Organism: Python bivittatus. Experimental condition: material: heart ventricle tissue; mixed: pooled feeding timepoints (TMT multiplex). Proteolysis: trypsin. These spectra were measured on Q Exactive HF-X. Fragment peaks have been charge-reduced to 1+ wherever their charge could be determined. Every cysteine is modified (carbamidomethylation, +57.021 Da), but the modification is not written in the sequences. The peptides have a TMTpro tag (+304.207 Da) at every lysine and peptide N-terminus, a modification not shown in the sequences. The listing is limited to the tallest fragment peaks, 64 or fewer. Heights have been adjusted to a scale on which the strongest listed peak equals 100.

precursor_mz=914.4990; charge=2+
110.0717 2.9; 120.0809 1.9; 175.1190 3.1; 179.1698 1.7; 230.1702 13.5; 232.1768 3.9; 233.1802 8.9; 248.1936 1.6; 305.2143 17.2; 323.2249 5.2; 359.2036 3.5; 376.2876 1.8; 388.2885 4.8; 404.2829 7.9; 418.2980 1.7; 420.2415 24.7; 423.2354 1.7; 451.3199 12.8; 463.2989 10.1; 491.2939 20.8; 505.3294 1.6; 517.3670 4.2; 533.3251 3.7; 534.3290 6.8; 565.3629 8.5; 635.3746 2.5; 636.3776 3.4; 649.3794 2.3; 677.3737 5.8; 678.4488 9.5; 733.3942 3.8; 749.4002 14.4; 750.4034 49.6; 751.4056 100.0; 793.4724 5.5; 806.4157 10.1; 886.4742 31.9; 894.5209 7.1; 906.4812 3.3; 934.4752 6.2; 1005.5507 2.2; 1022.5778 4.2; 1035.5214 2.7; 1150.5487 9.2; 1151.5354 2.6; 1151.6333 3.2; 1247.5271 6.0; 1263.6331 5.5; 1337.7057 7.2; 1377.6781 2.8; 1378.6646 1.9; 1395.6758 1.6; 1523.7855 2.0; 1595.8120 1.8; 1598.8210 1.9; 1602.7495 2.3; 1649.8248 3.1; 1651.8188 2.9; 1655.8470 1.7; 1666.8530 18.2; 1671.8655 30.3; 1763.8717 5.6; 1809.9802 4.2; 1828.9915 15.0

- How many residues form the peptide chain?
  Its length is 9 residues.

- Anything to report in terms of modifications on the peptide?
  No.

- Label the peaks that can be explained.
  491.2939 = b1; 305.2143 = intact tag; 451.3199 = y1; 463.2989 = a1; 806.4157 = b3; 678.4488 = y3; 1150.5487 = b6; 565.3629 = y2; 1337.7057 = y8; 894.5209 = y5; 934.4752 = b4; 677.3737 = b2; 793.4724 = y4; 1263.6331 = b7; 1022.5778 = y6; 906.4812 = a4; 1151.6333 = y7; 1377.6781 = b8; 1035.5214 = b5; 649.3794 = a2; 1005.5507 = y6-NH3

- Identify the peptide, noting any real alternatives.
  WWEQTDLNK
Confidence in the match: 0.99
Next best: none in contention